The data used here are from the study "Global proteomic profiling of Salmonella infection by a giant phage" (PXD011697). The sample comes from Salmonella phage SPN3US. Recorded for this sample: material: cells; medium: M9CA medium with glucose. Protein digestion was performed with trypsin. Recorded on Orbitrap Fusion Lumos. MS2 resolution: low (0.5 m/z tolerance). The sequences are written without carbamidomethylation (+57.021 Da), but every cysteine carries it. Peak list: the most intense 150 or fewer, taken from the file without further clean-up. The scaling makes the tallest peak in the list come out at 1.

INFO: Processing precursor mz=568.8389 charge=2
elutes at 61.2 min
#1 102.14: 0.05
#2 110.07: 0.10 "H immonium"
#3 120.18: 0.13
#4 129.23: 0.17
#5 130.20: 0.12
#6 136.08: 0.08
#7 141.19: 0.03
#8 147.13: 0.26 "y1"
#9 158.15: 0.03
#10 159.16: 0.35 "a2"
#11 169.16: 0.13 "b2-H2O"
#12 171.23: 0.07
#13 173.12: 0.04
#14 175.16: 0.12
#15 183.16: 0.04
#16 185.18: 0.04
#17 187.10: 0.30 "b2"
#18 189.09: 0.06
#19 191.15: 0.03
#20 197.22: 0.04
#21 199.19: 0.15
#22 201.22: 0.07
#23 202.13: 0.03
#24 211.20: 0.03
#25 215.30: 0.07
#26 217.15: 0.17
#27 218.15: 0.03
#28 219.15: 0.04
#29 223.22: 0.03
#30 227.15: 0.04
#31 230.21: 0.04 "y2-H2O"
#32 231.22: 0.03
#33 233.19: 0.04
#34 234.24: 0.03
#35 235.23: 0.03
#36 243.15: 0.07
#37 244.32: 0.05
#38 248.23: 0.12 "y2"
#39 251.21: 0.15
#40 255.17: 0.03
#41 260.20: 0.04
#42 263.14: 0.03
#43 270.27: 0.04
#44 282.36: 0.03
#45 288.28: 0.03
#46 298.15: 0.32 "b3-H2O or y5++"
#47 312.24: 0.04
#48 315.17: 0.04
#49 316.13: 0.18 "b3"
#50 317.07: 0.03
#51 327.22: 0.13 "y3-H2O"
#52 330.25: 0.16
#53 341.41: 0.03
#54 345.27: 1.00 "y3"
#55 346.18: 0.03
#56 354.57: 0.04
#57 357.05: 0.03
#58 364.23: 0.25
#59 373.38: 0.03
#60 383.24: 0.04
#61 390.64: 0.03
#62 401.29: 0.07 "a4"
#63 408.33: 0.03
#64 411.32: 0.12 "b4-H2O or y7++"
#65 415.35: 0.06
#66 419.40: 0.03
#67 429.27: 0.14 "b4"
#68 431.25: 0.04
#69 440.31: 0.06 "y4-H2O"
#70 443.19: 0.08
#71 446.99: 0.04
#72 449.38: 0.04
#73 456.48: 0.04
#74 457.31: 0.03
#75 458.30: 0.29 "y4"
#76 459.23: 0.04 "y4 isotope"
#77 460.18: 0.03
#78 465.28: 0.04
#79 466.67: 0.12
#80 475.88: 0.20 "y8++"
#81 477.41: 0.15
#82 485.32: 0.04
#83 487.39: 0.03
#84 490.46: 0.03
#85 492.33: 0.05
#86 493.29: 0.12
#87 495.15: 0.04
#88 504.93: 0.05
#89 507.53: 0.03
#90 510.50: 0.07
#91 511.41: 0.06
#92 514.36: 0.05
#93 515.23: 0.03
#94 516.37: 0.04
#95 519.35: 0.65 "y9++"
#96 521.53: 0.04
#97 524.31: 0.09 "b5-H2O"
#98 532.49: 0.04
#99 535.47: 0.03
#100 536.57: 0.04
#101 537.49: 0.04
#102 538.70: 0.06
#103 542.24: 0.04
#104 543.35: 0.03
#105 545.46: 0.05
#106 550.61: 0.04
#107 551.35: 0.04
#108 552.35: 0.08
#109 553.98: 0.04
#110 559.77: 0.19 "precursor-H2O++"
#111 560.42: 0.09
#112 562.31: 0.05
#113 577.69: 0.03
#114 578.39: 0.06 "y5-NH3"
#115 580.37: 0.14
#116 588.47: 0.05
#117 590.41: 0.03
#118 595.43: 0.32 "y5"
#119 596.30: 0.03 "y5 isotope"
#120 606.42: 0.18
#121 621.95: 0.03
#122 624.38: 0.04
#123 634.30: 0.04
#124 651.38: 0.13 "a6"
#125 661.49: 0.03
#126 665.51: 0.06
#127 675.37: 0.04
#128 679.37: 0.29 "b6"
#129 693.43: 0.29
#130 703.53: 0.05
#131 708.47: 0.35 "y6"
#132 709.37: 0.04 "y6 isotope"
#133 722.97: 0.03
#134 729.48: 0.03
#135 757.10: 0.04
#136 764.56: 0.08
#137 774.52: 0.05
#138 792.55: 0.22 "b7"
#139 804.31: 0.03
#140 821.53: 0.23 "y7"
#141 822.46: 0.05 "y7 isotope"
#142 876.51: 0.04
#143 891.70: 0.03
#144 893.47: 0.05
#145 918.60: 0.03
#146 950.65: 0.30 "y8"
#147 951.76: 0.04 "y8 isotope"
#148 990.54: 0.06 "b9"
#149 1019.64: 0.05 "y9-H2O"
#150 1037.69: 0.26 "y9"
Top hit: VSELLHIPTK, probability 0.99
Molecular formula: C52H89N13O15 | Mass error: +2.8 ppm | Matched intensity: 52% | Bond coverage: 9 of 9 | Residues the ladder does not order: none